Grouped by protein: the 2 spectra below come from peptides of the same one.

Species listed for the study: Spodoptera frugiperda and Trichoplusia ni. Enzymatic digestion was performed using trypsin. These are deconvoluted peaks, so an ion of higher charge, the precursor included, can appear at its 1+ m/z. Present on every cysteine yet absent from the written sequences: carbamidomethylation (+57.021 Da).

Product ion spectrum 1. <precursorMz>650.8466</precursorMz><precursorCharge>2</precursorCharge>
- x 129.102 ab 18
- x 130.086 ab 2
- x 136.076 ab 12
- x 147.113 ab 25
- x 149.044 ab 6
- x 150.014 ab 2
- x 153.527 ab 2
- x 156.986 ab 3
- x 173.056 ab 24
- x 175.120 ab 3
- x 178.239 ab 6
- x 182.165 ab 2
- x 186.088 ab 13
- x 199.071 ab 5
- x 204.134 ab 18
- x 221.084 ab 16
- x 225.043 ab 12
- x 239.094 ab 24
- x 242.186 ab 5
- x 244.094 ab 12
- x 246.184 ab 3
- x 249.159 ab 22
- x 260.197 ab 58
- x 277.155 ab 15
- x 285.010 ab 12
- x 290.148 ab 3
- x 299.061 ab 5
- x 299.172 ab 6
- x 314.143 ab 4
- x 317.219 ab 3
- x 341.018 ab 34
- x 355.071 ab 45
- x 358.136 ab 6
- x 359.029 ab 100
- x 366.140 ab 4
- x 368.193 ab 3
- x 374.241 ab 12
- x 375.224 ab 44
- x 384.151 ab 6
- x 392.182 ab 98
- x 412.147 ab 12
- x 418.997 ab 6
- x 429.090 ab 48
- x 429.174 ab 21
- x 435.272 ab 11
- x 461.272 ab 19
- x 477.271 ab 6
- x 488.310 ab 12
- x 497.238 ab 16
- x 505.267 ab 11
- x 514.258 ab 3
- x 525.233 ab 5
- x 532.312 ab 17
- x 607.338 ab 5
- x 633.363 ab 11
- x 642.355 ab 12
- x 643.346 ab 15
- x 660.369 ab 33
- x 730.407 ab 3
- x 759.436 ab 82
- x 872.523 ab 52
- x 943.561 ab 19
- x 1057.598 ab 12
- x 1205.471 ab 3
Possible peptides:
1. DGANALVQASGIGK (confident, 99%)
Annotated peaks:
m/z 129.102: y1-H2O
m/z 130.086: y1-NH3
m/z 147.113: y1
m/z 173.056: b2
m/z 204.134: y2
m/z 244.094: b3
m/z 299.172: NAL internal
m/z 317.219: y3
m/z 358.136: b4
m/z 374.241: y4
m/z 412.147: b5-NH3
m/z 429.174: b5
m/z 461.272: y5
m/z 525.233: b6-NH3
m/z 532.312: y6
m/z 642.355: y7-H2O
m/z 643.346: y7-NH3
m/z 660.369: y7
m/z 759.436: y8
m/z 872.523: y9
m/z 943.561: y10
m/z 1057.598: y11

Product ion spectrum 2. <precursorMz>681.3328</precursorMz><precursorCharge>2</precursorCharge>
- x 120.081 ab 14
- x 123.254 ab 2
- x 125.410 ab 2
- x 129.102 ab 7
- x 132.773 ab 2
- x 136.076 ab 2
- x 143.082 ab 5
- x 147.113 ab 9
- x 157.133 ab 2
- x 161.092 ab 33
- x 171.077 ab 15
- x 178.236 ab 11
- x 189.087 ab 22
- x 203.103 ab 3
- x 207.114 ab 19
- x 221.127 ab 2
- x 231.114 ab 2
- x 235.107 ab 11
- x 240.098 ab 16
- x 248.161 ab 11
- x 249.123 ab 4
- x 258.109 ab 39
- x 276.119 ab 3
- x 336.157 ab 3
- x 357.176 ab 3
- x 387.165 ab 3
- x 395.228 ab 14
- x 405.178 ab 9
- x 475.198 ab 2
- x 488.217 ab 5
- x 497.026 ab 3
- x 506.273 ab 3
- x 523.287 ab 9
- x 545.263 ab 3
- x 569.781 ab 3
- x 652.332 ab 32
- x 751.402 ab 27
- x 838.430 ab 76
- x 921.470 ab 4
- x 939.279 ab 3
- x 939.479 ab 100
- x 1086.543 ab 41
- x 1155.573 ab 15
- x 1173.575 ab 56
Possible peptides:
1. TSSFTSVEQFTK (confident, 99%)
Annotated peaks:
m/z 120.081: imm(F)
m/z 129.102: y1-H2O
m/z 147.113: y1
m/z 161.092: a2
m/z 171.077: b2-H2O
m/z 189.087: b2
m/z 207.114: SF-CO internal
m/z 221.127: FT-CO internal
m/z 231.114: FT-H2O internal
m/z 235.107: SF internal
m/z 248.161: y2
m/z 249.123: FT internal
m/z 258.109: b3-H2O
m/z 276.119: b3
m/z 336.157: SFT internal
m/z 357.176: VEQ internal
m/z 395.228: y3
m/z 405.178: b4-H2O
m/z 523.287: y4
m/z 652.332: y5
m/z 751.402: y6
m/z 838.430: y7
m/z 921.470: y8-H2O
m/z 939.479: y8
m/z 1086.543: y9
m/z 1155.573: y10-H2O
m/z 1173.575: y10

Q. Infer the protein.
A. Bumetanide-sensitive sodium-(Potassium)-chloride cotransporter (LOC113503510, A0A7E5WKW8, Trichoplusia ni).

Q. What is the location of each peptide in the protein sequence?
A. DGANALVQASGIGK (794-807), TSSFTSVEQFTK (960-971).

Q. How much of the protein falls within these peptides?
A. The sequence coverage is 26 of 1155 residues, equal to 2%.